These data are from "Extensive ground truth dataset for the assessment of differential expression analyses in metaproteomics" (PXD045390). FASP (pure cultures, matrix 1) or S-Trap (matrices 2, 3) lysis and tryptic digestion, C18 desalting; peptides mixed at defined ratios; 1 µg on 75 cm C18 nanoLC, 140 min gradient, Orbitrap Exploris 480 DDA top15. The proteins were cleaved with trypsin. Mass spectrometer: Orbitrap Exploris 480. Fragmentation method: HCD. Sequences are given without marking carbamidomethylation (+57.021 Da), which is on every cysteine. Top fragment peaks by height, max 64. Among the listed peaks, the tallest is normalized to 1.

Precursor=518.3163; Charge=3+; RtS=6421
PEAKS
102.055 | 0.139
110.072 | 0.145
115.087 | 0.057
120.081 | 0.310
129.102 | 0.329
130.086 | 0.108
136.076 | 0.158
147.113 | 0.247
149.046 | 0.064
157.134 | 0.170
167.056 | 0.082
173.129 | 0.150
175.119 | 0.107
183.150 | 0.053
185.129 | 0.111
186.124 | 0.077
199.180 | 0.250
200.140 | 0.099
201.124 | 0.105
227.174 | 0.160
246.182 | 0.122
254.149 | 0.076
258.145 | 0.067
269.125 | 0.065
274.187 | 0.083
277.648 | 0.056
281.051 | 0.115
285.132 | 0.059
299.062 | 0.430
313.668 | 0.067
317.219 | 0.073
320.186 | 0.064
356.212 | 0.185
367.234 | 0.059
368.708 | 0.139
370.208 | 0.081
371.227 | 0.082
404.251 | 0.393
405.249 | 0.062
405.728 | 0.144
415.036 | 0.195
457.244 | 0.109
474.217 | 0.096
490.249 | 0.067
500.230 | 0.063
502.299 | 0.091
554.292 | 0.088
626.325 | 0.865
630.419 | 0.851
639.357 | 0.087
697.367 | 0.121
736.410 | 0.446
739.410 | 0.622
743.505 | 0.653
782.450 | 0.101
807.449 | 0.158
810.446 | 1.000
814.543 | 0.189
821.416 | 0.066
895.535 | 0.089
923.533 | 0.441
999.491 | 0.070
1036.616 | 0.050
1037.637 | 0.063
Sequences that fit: {"LSRPGDIALLLSAVK": "50%", "LSRPGDIALLISAVK": "50%"}
I/L variants: identical fragment masses.
Observed mass: 1551.927 Da
Explained peaks (top candidate): 810.45 -> b8, 626.33 -> b6, 630.42 -> y6, 743.51 -> y7, 739.41 -> b7, 923.53 -> b9, 404.25 -> y4, 129.10 -> y1-H2O, 199.18 -> int. LL-CO, 147.11 -> y1, 814.54 -> y8, 157.13 -> int. IA-CO, 227.17 -> int. LL, 173.13 -> a2, 405.73 -> b8++, 246.18 -> y2, 185.13 -> int. IA, 130.09 -> y1-NH3, 201.12 -> b2, 782.45 -> a8, 895.54 -> a9, 371.23 -> int. LSAV, 370.21 -> b7++, 317.22 -> y3, 313.67 -> b6++, 258.15 -> int. SAV, 1036.62 -> b10
Apparently also in the isolation window: AKQEPLTVFHSALENIAPHVEVR/5 at m/z 517.88, with 175.12 -> y1, 200.14 -> b2, 274.19 -> y2, 457.24 -> b4, 502.30 -> y4, 554.29 -> b5, 639.36 -> y5, 736.41 -> y6, 807.45 -> y7